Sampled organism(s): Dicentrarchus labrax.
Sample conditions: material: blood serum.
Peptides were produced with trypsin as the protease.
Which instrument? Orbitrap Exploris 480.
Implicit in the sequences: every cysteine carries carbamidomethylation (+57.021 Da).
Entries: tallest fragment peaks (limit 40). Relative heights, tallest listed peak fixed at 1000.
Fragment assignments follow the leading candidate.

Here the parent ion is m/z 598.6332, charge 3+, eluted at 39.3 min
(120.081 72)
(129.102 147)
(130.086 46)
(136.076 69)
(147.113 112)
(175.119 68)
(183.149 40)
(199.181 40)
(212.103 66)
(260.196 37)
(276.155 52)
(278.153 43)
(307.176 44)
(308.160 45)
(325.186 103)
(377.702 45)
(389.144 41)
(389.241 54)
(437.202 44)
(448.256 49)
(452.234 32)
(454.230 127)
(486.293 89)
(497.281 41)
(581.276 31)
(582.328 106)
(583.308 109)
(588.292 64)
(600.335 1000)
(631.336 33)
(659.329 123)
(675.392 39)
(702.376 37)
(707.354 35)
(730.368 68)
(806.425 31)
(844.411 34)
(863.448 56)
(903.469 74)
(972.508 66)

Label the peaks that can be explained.
147.113 -> y1+, 278.153 -> y2+, 448.256 -> y4+, 675.392 -> y6+, 806.425 -> y7+, 863.448 -> y8+, 588.292 -> b5+, 659.329 -> b6+, 730.368 -> b7+, 844.411 -> b8+, 129.102 -> y1-H2O+, 130.086 -> y1-NH3+, 631.336 -> a6+, 702.376 -> a7+

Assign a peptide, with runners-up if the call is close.
RITGCAANSGMNIAVMK
ID confidence: 0.99

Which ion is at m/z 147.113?
mz=147.113; ion=y1+; description=the last residue (K), charge 1+

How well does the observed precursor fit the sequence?
Compared with the calculated m/z (598.6322), the error amounts to +1.7 ppm.